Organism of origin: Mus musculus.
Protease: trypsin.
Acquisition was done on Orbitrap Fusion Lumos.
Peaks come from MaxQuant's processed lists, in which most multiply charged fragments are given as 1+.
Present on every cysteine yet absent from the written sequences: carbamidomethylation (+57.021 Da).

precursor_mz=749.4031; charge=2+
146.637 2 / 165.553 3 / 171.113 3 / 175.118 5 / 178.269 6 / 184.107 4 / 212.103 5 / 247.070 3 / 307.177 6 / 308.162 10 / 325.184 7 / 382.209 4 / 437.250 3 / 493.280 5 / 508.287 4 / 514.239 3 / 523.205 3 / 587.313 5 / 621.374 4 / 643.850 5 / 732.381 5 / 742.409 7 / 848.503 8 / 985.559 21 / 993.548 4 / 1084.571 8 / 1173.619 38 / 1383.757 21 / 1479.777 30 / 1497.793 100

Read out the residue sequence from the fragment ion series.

Converting the precursor at m/z 749.4031 (2+) to neutral mass gives 1496.792 Da.

y series, C-terminal end first, starting from the mass of water plus a proton (19.018):
y1 175.118: +156.100 = R
y3 437.250: +262.132 = tentatively V + Y, order unknown
y4 508.287: +71.037 = A
y5 621.374: +113.087 = L/I
y7 848.503: +227.129 = tentatively A + R, or L/I + N, or Q + V, order unknown
y8 985.559: +137.056 = H
y10 1173.619: +188.060 = tentatively G + M, or S + T, order unknown
y12 1383.757: +210.138 = tentatively L/I + P, order unknown
What remains between the final y ion and the whole peptide (MH+)? 114.04 = N

b series (read from the N-terminus; start 1.007, a proton):
b2 212.103: +211.096 = tentatively N + P, order unknown
b3 325.184: +113.081 = L/I
b4 382.209: +57.025 = G

Given the precursor mass, the b ion at 212.103 and the y ion at 1383.757 break bonds that are 97.05 apart: P
Given the precursor mass, the b ion at 382.209 and the y ion at 985.559 break bonds that are 131.04 apart: M

So far the sequence reads NPLGMH<gap 227.129>LA<gap 262.132>R, with masses in place of the unread parts. L stands for leucine or isoleucine, which have the same mass.

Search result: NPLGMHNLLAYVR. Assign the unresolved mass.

NL weighs 227.127, for the gap of 227.129.
YV weighs 262.132, for the gap of 262.132.
Total: 1496.792 Da calculated, 1496.792 Da from the precursor.

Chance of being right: 0.99
Fragment ions: 171.113: internal LG, 175.118: y1, 184.107: a2, 212.103: b2, 307.177: b3-H2O, 308.162: b3-NH3, 325.184: b3, 382.209: b4, 437.250: y3, 493.280: y8++, 508.287: y4, 587.313: y10++, 621.374: y5, 643.850: y11++, 848.503: y7, 985.559: y8, 1173.619: y10, 1383.757: y12, 1497.793: p